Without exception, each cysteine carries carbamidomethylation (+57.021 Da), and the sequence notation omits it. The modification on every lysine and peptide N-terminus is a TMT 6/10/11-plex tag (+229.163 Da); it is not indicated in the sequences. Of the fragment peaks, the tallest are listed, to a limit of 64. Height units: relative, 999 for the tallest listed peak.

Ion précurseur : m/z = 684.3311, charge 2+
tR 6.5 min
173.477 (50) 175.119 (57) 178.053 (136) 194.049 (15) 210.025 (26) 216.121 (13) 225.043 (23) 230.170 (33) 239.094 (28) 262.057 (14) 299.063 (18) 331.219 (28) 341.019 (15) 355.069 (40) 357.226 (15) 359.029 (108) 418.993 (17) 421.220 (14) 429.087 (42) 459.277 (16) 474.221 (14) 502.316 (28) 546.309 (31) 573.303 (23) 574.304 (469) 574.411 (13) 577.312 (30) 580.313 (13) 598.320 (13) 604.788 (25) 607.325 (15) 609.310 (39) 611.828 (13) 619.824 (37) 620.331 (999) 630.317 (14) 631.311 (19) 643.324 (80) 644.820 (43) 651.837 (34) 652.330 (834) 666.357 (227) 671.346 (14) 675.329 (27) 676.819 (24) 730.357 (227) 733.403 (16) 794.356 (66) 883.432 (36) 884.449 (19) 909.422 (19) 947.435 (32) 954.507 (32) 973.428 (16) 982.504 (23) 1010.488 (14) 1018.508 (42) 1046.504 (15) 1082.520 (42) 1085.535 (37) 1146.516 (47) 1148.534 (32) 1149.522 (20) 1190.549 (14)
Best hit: TQDPM(ox)EVM(ox)R
Posterior probability: 99%
Lower-ranked matches: none in contention
Modified residues: oxidation on M5 and oxidation on M8 | Molecular formula: C52[13C]4H95N14[15N]O20S2 | Theoretical neutral mass: 1366.6424 Da | Precursor error: +3.9 ppm | Matched intensity: 43% | Cleavages seen: 6 of 8 | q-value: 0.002 | Protein match: cGMP-dependent protein kinase (CHLRE_12g493250v5, A8JDQ7) | Position in protein: 601-609 | Measured neutral mass: 1366.648 Da
Ions assigned: y1 (175.12); cleaved tag (230.17); b1 (331.22); y3-CH4SO (357.23); y3 (421.22); b2 (459.28); a3 (546.31); b3 (574.30); precursor-CH4SO²⁺ (652.33); precursor-H2O²⁺ (675.33); y6-CH4SO (730.36); y6 (794.36); b6-CH4SO (883.43); b6 (947.44); b7-CH4SO (982.50); a7 (1018.51); b7 (1046.50)

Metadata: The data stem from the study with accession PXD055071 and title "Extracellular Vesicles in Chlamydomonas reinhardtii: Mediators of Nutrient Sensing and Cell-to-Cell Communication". In terms of species, the sample is from Chlamydomonas reinhardtii. Sample conditions: material: extracellular vesicles from culture medium. Protease used: trypsin. For these measurements the instrument was Orbitrap Fusion and fragmentation was done by HCD.